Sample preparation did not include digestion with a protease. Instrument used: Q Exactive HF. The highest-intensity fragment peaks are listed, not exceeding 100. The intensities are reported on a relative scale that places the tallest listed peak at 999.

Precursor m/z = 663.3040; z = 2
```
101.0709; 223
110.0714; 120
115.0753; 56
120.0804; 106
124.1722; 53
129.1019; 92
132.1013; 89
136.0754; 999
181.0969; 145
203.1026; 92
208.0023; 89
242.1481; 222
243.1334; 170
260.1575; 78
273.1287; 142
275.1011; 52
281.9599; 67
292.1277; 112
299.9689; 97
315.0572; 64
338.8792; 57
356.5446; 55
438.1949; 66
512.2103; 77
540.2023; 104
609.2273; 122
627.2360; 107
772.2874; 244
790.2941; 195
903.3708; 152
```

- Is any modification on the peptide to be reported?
  No modifications to list.

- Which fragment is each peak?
  132.1013 → y1
260.1575 → y2
540.2023 → b5
627.2360 → b6
790.2941 → b7
903.3708 → b8
242.1481 → y2-H2O
243.1334 → y2-NH3
609.2273 → b6-H2O
772.2874 → b7-H2O
203.1026 → a2
512.2103 → a5
292.1277 → int(YQ)
101.0709 → imm. Q
110.0714 → imm. H
136.0754 → imm. Y

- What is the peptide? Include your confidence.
  TEDGHSYIYQL
Reliability: secure, 99%
Runners-up: none found

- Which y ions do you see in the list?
  y1 and y2.

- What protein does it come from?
  WD repeat-containing protein 72 (WDR72, Q3MJ13), residues 273 to 283.

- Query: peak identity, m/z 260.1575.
  Ion: y2. m/z: 260.1575. Corresponds to the last 2 residues (QL), charge 1+.